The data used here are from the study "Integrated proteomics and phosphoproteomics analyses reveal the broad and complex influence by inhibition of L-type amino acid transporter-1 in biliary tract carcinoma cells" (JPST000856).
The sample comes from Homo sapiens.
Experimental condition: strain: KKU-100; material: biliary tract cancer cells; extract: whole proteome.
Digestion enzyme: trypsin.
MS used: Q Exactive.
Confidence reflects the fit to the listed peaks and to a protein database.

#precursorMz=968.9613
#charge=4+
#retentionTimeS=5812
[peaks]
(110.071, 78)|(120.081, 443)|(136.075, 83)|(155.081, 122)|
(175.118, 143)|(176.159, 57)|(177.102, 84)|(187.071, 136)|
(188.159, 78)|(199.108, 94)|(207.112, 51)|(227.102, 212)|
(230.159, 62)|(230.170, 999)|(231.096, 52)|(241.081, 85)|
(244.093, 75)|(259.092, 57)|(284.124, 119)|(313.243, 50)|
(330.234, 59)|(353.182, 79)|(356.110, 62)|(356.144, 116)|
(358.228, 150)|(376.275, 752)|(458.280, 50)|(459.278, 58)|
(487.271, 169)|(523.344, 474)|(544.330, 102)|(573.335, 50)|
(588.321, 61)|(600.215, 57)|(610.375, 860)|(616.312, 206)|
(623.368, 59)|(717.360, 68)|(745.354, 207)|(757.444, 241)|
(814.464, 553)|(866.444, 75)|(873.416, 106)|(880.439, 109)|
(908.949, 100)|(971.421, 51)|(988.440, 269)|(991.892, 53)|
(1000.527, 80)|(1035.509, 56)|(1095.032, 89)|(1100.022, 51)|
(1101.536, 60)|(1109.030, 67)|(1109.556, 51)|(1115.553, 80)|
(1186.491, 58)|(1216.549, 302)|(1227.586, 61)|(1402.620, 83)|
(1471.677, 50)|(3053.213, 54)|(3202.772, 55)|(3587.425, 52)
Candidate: (+229.16)-QEEEQDLDGEK(+229.16)GPSSEGPEEEDGEGFSFK(+229.16), probability 99%
Modifications: a TMT 6/10/11-plex tag on the N-terminus, a TMT 6/10/11-plex tag on K11 and a TMT 6/10/11-plex tag on K29
Elemental formula: C156[13C]12H253N36[15N]3O65
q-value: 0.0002
Source protein: Matrix-remodeling-associated protein 7 (MXRA7, P84157)
Location: 114-142
Observed mass: 3871.816 Da
Annotated peaks: 120.081: imm(F) | 155.081: internal GP | 187.071: internal GE | 199.108: internal PE-CO | 227.102: internal PE | 230.170: tag ion | 231.096: internal EE-CO | 241.081: internal EE-H2O | 244.093: internal QD | 259.092: internal EE | 284.124: internal EGP | 330.234: a1 | 356.144: internal PEE | 358.228: b1 | 376.275: y1 | 459.278: a2 | 487.271: b2 | 523.344: y2 | 544.330: internal GEK(+229.16) | 588.321: a3 | 600.215: internal PEEED | 610.375: y3 | 616.312: b3 | 717.360: a4 | 745.354: b4 | 757.444: y4 | 814.464: y5 | 873.416: b5 | 880.439: b11++ | 908.949: b12++ | 971.421: b6-NH3 | 988.440: b6 | 1000.527: y7 | 1035.509: b15-H2O++ | 1100.022: b16-H2O++ | 1109.030: b16++ | 1115.553: y8 | 1216.549: b8 | 1402.620: b10